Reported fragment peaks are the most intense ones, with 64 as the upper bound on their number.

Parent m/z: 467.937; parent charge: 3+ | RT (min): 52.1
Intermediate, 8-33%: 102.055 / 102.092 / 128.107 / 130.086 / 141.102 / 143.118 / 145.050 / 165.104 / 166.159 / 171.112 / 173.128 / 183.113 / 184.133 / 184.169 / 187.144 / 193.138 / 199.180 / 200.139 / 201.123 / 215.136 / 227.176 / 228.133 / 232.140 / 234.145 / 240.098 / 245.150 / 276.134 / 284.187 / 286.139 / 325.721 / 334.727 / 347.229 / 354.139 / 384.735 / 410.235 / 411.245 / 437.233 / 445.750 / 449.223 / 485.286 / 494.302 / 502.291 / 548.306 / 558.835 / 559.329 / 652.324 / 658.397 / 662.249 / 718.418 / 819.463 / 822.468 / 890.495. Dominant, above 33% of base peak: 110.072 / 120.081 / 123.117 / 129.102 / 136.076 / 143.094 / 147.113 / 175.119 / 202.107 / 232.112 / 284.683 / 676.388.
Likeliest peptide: DGILLATGLHVHR (high)
Molecular formula: C62H104N20O17 | Bonds covered: 8 of 12 | Observed mass: 1400.789 Da | Order taken from the database: D1-I3, G8-L9, V11-H12
Fragment annotation: y1 175.119, immonium H 110.072, y8++ 445.750, y9++ 502.291, y8 890.495, y7++ 410.235, b3 286.139, y10++ 558.835, y6 718.418, y4 548.306, y7 819.463, b5-H2O 494.302, y3 411.245, y8-NH3++ 437.233

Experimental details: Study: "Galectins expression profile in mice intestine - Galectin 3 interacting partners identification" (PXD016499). The material is from Mus musculus. The sample: strain: C57BL/6; material: jejunum enterocytes. Digestion protease: trypsin. Precursor fragmentation: HCD.